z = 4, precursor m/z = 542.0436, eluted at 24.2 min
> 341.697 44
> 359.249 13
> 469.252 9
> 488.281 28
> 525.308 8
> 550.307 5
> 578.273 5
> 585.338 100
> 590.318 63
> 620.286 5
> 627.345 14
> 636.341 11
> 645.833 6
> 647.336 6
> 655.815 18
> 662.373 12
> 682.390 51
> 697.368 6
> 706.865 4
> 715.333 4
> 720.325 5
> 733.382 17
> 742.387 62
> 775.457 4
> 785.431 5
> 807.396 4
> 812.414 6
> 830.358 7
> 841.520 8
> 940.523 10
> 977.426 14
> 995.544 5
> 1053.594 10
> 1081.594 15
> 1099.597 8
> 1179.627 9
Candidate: ATEELKLKQETPDPPEALR
Match probability: 90%
Modifications: none | Calculated monoisotopic mass: 2164.1376 Da | Matched intensity: 55% | Measured neutral mass: 2164.145 Da | Residues whose order the peaks leave open: A1-L7, K8-T11, P12-D13, E16-R19
Assignments:
mz,ion
488.281,y(4)
585.338,y(5)
682.390,y(6)
341.697,y(6)^2
785.431,b(7)
636.341,b(11)^2
742.387,b(13)^2
627.345,b(11)-H2O^2
733.382,b(13)-H2O^2

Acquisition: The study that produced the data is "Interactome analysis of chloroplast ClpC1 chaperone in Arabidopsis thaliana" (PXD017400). This sample is of Arabidopsis thaliana origin. Sample details: material: rosette leaf, StrepTactin affinity eluate. The proteins were cleaved with trypsin. The instrument was Q Exactive.